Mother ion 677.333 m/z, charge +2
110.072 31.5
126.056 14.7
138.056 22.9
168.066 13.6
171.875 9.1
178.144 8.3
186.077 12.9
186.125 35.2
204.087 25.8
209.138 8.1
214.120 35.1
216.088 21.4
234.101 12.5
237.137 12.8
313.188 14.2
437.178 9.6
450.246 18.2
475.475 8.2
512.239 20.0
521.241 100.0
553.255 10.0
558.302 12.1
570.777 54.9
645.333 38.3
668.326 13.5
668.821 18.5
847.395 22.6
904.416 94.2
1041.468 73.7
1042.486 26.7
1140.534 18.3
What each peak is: 558.302 [y6]; 645.333 [y7]; 847.395 [y9]; 904.416 [y10]; 1041.468 [y11]; 521.241 [y11^2+]; 1140.534 [y12]; 570.777 [y12^2+]; 214.120 [b2]; 313.188 [b3]; 450.246 [b4]; 512.239 [y11-H2O^2+]; 553.255 [b12-NH3^2+]; 186.125 [a2]; 668.326 [precursor-H2O^2+]; 668.821 [precursor-NH3^2+]; 209.138 [internal VH-CO]; 237.137 [internal VH]; 110.072 [Imm-H]
Possible peptides:
1. NVVHGSDSPASAGR (prob. 90%)
PTMs: none
Explained intensity: 77%
Cleavages seen: 6 of 13
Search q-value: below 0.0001
Source protein: Nucleoside diphosphate kinase (ndk, A0A1M6DXY8)
Position in protein: 112-125
Observed mass: 1352.651 Da
Stretches of unproven order: N1-V2, S6-D7, P9-R14

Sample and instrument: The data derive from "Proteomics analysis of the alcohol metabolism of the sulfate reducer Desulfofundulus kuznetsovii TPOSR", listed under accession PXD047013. Organism: Desulfofundulus sp. TPOSR. Proteolytic enzyme: trypsin. Which instrument and fragmentation? Orbitrap Exploris 480 and HCD.